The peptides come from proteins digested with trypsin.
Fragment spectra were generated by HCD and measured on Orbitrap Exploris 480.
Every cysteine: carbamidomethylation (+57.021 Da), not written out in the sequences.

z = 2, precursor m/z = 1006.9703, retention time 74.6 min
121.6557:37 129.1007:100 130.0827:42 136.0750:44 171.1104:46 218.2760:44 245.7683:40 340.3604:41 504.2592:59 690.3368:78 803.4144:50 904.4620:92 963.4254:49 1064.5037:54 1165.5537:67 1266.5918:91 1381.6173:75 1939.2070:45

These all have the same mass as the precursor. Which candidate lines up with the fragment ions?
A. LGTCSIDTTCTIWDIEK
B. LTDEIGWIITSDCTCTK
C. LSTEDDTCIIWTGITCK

Pick A, LGTCSIDTTCTIWDIEK. Count the b and y ions that match: 9 for A, 0 for B and 0 for C.

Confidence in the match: near certain
Fragment ions:
- y1-H2O, 129.1007
- y7, 904.4620
- y10, 1266.5918
- y5, 690.3368
- y11, 1381.6173
- y9, 1165.5537
- y4, 504.2592
- y8, 1064.5037
- y6, 803.4144
- b2, 171.1104
- y1-NH3, 130.0827